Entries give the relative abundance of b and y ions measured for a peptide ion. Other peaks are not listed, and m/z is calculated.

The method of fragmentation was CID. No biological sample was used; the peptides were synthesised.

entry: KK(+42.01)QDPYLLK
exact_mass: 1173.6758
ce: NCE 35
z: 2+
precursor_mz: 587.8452
mz: [260.1969,299.2078,373.2809,427.2664,458.2504,514.7924,523.7977,542.2933,633.3970,748.4240,802.4094,876.4825,915.4935,1028.5775,1046.5880]
y: [5,5,3,1,3,2,15,81,100,4,6,9,15,14,17]
label: ["y2","b2","y3","b3","b7²⁺","b8²⁺","y8²⁺","b4","y5","y6","b6","y7","b7","b8","y8"]

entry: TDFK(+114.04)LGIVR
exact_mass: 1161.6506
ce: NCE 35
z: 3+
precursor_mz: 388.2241
mz: [175.1190,194.1394,217.0819,222.6501,274.1874,279.1921,303.6477,360.1898,364.1503,400.2610,444.2929,445.2425,473.7953,494.7767,531.3087,557.3770,606.2882,719.3723,776.3937]
y: [9,3,19,12,37,18,26,83,6,6,100,40,46,2,6,16,11,8,3]
label: ["y1","y3²⁺","b2","y4²⁺","y2","y5²⁺","b4²⁺","b5²⁺","b3","y6²⁺","y4","b7²⁺","y7²⁺","b8²⁺","y8²⁺","y5","b4","b5","b6"]

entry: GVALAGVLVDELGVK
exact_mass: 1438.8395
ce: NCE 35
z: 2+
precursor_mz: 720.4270
mz: [228.1343,246.1812,303.2027,341.2183,412.2554,416.2867,469.2769,545.3293,550.3215,568.3453,606.8635,642.3821,660.3563,681.4294,759.4247,780.4978,872.5088,895.5247,971.5771,1024.5674,1028.5986,1099.6357,1137.6514,1194.6729,1212.7198,1293.7413]
y: [4,3,14,6,23,7,10,14,23,33,10,10,56,50,83,38,100,10,19,7,89,38,23,7,4,21]
label: ["b3","y2","y3","b4","b5","y4","b6","y5","y11²⁺","b7","y12²⁺","y13²⁺","y6","b8","y7","b9","y8","b10","y9","b11","y10","y11","b12","b13","y12","b14"]

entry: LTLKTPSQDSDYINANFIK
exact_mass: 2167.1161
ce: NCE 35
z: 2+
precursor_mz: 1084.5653
mz: [407.2653,456.3181,521.3082,557.3657,592.3453,593.8011,654.4185,706.3882,741.4505,757.8597,788.8963,806.3861,819.4723,824.4149,856.9099,869.5091,881.4363,920.9574,954.9705,977.4995,982.5356,984.5360,1011.5126,1028.0233,1071.5681,1097.5626,1184.5946,1186.5950,1299.6216,1349.6583,1427.6802,1462.7424,1514.7122,1576.7853,1611.7649,1647.8224,1712.8126,1761.8654]
y: [3,11,18,30,5,2,2,14,1,2,1,6,7,1,6,3,2,14,4,19,27,18,5,3,1,3,24,24,10,4,3,10,5,3,100,3,28,2]
label: ["y3","b4","y4","b5","y5","b11²⁺","b6","y6","b7","y13²⁺","b14²⁺","y14²⁺","y7","b15²⁺","y15²⁺","b8","b16²⁺","y16²⁺","b17²⁺","y17²⁺","y8","b9","b18²⁺","y18²⁺","b10","y9","y10","b11","y11","b12","y12","b13","y13","b14","y14","b15","y15","b16"]

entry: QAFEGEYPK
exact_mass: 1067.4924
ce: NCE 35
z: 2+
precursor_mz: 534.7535
mz: [200.1030,244.1656,347.1714,407.2289,435.2056,470.7242,476.2140,593.2930,662.2780,722.3356,825.3414,869.4039,922.3941,940.4411]
y: [5,29,4,38,34,1,4,100,3,34,2,26,1,2]
label: ["b2","y2","b3","y3","y7²⁺","y8²⁺","b4","y5","b6","y6","b7","y7","b8","y8"]

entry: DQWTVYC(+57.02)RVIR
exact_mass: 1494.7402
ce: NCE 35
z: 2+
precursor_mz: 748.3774
mz: [244.0928,387.2714,430.1721,533.7949,626.8346,690.8639,703.4032,1208.5518,1321.6357]
y: [2,1,1,1,2,100,5,1,6]
label: ["b2","y3","b3","y8²⁺","y9²⁺","y10²⁺","y5","b9","b10"]